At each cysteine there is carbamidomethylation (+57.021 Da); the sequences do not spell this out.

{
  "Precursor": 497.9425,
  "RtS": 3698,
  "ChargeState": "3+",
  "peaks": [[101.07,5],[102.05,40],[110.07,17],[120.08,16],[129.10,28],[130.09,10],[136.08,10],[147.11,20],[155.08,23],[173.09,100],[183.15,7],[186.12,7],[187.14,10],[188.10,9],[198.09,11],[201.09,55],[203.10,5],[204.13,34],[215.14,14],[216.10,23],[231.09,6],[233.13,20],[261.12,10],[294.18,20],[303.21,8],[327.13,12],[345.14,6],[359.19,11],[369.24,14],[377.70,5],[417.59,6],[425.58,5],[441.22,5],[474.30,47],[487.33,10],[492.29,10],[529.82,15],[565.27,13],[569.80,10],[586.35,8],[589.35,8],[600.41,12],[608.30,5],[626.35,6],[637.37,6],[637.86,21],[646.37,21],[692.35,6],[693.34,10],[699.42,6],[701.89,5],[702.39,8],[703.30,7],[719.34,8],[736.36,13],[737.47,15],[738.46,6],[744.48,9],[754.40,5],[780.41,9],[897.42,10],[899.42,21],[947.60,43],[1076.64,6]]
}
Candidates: {"AENTEPLHIALVGK": "99%"}
PTMs: none | Molecular formula: C66H110N18O21 | Calculated mass: 1490.8093 Da | Mass error: -2.4 ppm | Cleavages seen: 9 of 13 | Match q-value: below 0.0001 | Taxon: Bacteroides intestinalis | Observed mass: 1490.806 Da
Peak annotations: {"147.11": "y1", "204.13": "y2", "487.33": "y5", "600.41": "y6", "737.47": "y7", "369.24": "y7(2+)", "947.60": "y9", "474.30": "y9(2+)", "1076.64": "y10", "589.35": "y11(2+)", "646.37": "y12(2+)", "201.09": "b2", "129.10": "y1-H2O", "130.09": "y1-NH3", "186.12": "y2-H2O", "529.82": "y10-H2O(2+)", "637.37": "y12-H2O(2+)", "637.86": "y12-NH3(2+)", "701.89": "y13-H2O(2+)", "173.09": "a2", "188.10": "internal-NT-CO", "198.09": "internal-NT-H2O", "216.10": "internal-NT", "327.13": "internal-ENT-H2O", "345.14": "internal-ENT", "102.05": "immonium E", "110.07": "immonium H", "702.39": "y13-H2O(2+)+i"}

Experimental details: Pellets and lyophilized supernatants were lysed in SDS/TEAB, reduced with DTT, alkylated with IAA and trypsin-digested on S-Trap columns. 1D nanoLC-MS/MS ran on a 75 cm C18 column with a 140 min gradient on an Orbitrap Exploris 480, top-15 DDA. Protein digestion was performed with trypsin. Peptides were fragmented with HCD and the spectra were recorded on Orbitrap Exploris 480.